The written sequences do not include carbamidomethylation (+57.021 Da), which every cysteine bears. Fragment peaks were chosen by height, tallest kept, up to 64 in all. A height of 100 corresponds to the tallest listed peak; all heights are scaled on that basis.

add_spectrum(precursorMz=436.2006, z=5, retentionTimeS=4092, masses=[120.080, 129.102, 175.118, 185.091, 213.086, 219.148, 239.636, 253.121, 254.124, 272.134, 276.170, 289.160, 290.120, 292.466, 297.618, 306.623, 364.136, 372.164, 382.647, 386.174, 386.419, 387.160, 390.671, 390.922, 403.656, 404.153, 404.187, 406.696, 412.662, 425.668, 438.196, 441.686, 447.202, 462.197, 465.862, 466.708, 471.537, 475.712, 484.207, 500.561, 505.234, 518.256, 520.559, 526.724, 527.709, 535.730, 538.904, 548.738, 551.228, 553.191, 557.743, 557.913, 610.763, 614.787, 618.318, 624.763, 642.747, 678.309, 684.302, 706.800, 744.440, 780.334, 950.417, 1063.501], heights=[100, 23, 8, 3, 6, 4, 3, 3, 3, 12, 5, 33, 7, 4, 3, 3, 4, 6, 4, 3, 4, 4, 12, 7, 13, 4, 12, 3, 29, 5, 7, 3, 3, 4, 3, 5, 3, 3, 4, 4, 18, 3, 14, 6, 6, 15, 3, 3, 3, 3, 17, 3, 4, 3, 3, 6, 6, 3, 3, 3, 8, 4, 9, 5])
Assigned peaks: 175.118 y1+; 289.160 y2+; 404.187 y3+; 505.234 y4+; 253.121 y4++; 618.318 y5+; 484.207 y8++; 557.743 y9++; 276.170 b2+; 678.309 b6+; 447.202 b8++; 950.417 b9+; 475.712 b9++; 1063.501 b10+; 780.334 b14++; 272.134 y2-NH3+; 386.174 y3-H2O+; 387.160 y3-NH3+; 425.668 y7-H2O++; 548.738 y9-H2O++; 438.196 b8-H2O++; 466.708 b9-H2O++; 120.080 F immonium
Putative peptide: FKETGDNTGIFVPDITDNR + a calcium ion in place of two protons (+37.947 Da) (site open) (probable)
Protein's organism: Nitrososphaera viennensis
Observed mass: 2175.967 Da

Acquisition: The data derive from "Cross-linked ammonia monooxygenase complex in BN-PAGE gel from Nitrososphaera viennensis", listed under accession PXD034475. The sample analysed here came from Nitrososphaera viennensis EN76. Recorded for this sample: strain: EN76; material: membrane protein complex (ammonia monooxygenase band); treatment: DSSO cross-linking; medium: freshwater medium with ammonium chloride and pyruvate, continuous culture; extract: DDM membrane extract, BN-PAGE band 7. Cleavage enzyme: trypsin. The instrument was Q Exactive HF, and the fragmentation method was HCD.